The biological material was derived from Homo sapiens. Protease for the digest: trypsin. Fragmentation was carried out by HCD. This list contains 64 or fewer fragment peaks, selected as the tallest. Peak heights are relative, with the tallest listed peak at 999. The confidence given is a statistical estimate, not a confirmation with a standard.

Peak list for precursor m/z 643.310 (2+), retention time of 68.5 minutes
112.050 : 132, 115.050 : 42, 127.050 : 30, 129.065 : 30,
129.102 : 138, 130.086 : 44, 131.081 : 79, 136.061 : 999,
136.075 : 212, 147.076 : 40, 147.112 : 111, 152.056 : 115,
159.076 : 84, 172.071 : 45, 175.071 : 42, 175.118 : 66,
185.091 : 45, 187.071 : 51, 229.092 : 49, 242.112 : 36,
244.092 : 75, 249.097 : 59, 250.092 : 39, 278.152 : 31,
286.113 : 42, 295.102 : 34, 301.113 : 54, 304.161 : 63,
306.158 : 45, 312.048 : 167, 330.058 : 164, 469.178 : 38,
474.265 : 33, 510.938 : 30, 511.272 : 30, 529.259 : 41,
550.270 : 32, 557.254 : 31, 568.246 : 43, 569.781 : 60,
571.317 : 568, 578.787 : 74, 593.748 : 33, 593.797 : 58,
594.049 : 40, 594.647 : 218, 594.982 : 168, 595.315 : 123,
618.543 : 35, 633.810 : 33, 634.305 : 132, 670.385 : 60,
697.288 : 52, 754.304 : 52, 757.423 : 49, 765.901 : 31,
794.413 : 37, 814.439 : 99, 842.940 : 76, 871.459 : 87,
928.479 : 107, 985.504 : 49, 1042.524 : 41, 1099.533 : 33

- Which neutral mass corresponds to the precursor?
  1284.605 Da, where the mass equals 2 times (m/z − 1.00728).

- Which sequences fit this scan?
  Q[Deamidated]GGGGGGGSVPGIER (99%)

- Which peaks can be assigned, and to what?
  159.076: a2+; 172.071: internal GGG; 175.118: y1+; 187.071: b2+; 229.092: internal GGGG; 244.092: b3+; 301.113: b4+; 304.161: y2+; 474.265: y4+; 569.781: y14-H2O++; 571.317: y5+; 578.787: y14++; 634.305: precursor-H2O++; 670.385: y6+; 697.288: b10-H2O+; 757.423: y7+; 814.439: y8+; 871.459: y9+; 928.479: y10+; 985.504: y11+; 1042.524: y12+

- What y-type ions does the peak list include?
  y1, y2, y4, y5, y6, y7, y8, y9, y10, y11, y12 and y14.

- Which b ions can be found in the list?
  b2, b3 and b4.

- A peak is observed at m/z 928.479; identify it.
  The peak at m/z 928.479 comes from y10+, that is, the last 10 residues (GGGSVPGIER), charge 1+.

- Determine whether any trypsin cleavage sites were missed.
  No missed cleavages.